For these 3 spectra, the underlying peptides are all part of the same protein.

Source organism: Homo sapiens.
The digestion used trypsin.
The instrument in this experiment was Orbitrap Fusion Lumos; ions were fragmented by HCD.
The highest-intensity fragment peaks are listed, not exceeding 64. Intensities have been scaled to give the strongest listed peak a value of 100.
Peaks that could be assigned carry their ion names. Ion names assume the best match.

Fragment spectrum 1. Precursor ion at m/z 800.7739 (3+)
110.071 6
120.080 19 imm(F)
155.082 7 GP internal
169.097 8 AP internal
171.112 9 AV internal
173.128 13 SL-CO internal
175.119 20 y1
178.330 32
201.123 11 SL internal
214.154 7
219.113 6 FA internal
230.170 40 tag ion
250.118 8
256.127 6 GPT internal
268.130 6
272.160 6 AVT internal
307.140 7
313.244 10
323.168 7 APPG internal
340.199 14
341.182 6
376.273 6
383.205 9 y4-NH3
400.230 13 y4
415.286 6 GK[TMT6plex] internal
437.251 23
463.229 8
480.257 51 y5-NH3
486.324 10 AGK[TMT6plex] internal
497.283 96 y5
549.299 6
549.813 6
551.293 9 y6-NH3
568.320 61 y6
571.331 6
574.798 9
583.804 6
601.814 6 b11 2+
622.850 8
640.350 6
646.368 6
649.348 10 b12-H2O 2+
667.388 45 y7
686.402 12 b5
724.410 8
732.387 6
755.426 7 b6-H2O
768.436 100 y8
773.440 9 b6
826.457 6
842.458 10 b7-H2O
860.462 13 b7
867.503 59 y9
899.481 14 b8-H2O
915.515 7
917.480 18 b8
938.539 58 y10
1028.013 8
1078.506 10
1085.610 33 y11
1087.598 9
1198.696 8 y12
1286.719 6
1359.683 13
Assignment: EAAGK[TMT6plex]SSGPTSLFAVTVAPPGAR, confident

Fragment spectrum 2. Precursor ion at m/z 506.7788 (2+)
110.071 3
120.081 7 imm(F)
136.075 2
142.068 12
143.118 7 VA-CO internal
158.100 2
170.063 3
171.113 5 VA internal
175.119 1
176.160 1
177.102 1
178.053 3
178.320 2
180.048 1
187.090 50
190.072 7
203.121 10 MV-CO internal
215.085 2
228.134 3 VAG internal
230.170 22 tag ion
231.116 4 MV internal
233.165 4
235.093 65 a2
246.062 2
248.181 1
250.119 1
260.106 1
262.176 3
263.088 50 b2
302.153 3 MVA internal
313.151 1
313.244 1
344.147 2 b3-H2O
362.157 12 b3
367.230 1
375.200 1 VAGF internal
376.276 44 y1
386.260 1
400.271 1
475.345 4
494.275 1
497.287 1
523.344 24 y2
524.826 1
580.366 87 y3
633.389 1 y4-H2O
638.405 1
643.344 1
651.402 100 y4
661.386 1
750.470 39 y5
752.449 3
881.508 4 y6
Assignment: MMVAGFK[TMT6plex], confident

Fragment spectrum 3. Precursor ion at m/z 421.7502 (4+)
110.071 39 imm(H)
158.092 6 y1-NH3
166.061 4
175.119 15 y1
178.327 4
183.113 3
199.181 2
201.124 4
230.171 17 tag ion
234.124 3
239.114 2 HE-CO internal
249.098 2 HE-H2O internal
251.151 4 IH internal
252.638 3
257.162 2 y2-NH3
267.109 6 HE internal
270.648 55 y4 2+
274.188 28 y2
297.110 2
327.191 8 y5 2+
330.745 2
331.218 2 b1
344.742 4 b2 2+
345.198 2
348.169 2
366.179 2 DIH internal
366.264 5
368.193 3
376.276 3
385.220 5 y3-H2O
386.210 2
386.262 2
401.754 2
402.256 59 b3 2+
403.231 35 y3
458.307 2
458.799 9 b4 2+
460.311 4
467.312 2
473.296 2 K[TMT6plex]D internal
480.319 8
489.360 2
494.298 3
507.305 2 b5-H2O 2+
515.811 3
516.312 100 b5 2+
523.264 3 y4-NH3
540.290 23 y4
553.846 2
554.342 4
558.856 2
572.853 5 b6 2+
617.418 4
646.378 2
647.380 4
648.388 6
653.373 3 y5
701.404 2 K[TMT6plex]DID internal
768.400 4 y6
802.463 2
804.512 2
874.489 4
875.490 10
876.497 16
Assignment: [TMT6plex]-TK[TMT6plex]DIDIHEVR, confident

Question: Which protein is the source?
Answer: Heterogeneous nuclear ribonucleoprotein U (HNRNPU, Q00839).

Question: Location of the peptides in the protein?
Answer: EAAGKSSGPTSLFAVTVAPPGAR (182-204), TKDIDIHEVR (351-360), MMVAGFK (537-543).

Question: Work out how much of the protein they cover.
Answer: 5% of the sequence (40 out of 825 residues).